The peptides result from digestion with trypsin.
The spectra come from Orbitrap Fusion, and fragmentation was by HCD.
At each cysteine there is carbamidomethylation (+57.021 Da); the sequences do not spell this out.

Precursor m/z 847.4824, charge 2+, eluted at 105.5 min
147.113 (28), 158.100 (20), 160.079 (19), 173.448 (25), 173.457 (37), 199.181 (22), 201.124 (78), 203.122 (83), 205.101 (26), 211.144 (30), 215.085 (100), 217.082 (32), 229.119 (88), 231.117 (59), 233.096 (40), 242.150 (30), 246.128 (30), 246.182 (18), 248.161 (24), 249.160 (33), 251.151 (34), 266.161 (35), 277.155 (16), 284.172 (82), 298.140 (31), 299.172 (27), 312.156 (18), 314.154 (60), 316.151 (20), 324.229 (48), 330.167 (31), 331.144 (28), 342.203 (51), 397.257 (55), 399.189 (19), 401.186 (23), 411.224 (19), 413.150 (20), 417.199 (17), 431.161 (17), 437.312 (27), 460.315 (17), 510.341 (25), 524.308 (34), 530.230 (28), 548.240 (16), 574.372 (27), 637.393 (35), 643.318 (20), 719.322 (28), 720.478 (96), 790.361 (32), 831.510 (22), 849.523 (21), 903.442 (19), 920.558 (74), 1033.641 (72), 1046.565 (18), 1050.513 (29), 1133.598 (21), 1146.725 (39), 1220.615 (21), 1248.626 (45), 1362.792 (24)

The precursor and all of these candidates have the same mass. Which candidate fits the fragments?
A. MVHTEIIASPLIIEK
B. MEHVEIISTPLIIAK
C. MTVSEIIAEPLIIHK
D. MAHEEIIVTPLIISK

C, i.e. MTVSEIIAEPLIIHK. Matched b and y ions per candidate: 2 for A, 1 for B, 12 for C and 2 for D.

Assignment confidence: very strong, 99%
Matched peaks: 147.113 (y1), 205.101 (a2), 215.085 (b2-H2O), 233.096 (b2), 266.161 (y2-H2O), 284.172 (y2), 298.140 (int AEP), 312.156 (int SEI-H2O), 314.154 (b3-H2O), 316.151 (int VSE), 324.229 (int PLI), 330.167 (int SEI), 397.257 (y3), 401.186 (b4-H2O), 411.224 (int IAEP), 417.199 (int TVSE), 437.312 (int PLII), 510.341 (y4), 530.230 (b5-H2O), 548.240 (b5), 574.372 (int PLIIH), 643.318 (b6-H2O), 720.478 (y6), 831.510 (y7-H2O), 849.523 (y7), 920.558 (y8), 1033.641 (y9), 1146.725 (y10), 1362.792 (y12)
Probable co-eluting peptide: MVLQGIFLANEDDVK/2 at m/z 846.44, with 231.117 (b2), 246.182 (y2), 719.322 (y6), 790.361 (y7), 903.442 (y8), 1050.513 (y9), 1220.615 (y11)